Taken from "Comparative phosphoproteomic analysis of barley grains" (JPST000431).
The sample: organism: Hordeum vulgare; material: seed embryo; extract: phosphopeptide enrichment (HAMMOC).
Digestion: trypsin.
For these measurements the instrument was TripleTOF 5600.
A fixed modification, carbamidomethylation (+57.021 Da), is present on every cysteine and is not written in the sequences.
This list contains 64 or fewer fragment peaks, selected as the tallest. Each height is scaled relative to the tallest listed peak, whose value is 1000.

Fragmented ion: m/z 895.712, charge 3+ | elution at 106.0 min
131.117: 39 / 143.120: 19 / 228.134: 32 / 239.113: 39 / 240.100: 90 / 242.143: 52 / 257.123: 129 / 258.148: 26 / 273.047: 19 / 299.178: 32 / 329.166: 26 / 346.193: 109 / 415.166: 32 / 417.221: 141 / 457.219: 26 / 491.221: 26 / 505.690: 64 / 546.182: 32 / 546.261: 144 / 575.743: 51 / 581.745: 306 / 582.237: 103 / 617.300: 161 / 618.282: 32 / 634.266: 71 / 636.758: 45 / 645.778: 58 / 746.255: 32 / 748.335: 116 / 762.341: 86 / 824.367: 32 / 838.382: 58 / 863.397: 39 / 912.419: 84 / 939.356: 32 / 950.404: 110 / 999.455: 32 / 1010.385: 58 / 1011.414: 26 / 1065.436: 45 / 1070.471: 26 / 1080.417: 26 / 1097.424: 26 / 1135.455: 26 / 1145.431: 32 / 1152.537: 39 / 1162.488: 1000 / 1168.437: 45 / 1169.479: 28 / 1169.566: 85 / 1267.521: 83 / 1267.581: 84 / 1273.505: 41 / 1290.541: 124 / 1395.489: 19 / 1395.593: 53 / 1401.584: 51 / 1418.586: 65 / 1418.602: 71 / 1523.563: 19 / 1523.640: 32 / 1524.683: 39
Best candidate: LQSSGS(ph)GNQASAVQQPDSDMAEANGR [45%]; alternatively LQS(ph)SGSGNQASAVQQPDSDMAEANGR [30%]; alternatively LQSS(ph)GSGNQASAVQQPDSDMAEANGR [25%]
These differ only in where the modification sits.
Assigned peaks (top candidate): 1162.488 y(11); 581.745 y(11)²⁺; 617.300 y(6); 546.261 y(5); 417.221 y(4); 257.123 internal-QQ; 1290.541 y(12); 748.335 y(7); 950.404 y(9); 1169.566 b(13)-H3PO4; 912.419 b(10)-H3PO4; 1267.521 b(13); 1418.602 y(13); 645.778 y(12)²⁺; 838.382 y(16)²⁺; 1010.385 b(10); 1395.593 b(14); 1401.584 y(13)-NH3; 636.758 y(12)-H2O²⁺; 1065.436 y(10); 1273.505 y(12)-NH3; 228.134 internal-VQ; 939.356 b(9); 999.455 b(11)-H3PO4; 1145.431 y(11)-NH3; 1523.640 b(15); 1070.471 b(12)-H3PO4; 1080.417 b(11)-NH3; 1097.424 b(11); 1135.455 y(22)²⁺